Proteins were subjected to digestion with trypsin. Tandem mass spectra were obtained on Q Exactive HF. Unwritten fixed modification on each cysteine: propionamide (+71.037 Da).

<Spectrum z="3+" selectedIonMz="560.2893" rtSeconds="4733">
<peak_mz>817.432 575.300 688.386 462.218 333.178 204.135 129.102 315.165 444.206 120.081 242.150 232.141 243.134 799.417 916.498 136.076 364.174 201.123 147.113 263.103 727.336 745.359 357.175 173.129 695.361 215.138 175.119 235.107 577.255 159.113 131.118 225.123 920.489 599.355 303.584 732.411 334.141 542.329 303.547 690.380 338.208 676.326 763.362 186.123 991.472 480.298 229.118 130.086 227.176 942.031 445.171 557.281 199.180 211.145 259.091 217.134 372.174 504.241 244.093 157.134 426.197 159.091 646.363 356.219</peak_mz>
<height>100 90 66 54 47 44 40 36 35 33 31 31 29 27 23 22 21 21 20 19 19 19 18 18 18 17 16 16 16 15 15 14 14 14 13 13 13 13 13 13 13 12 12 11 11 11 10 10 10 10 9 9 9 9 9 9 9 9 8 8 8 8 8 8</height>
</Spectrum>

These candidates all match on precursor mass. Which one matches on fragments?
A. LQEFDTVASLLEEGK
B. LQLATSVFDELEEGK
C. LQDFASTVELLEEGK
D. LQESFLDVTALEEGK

LQDFASTVELLEEGK, listed as C. Per candidate, the matched b and y ions number 8 for A, 6 for B, 13 for C and 6 for D.

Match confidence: high
Fragment matches:
147.113  y1
204.135  y2
333.178  y3
462.218  y4
575.300  y5
688.386  y6
817.432  y7
916.498  y8
242.150  b2
357.175  b3
504.241  b4
763.362  b7
991.472  b9
129.102  y1-H2O
130.086  y1-NH3
186.123  y2-H2O
315.165  y3-H2O
444.206  y4-H2O
799.417  y7-H2O
225.123  b2-NH3
745.359  b7-H2O
173.129  TV-CO internal
199.180  LL-CO internal
201.123  TV internal
215.138  EL-CO internal
227.176  LL internal
229.118  VE internal
235.107  DF-CO internal
243.134  EL internal
244.093  QD internal
259.091  EE internal
263.103  DF internal
334.141  DFA internal
338.208  ELL-H2O internal
356.219  ELL internal
372.174  LEE internal
120.081  imm F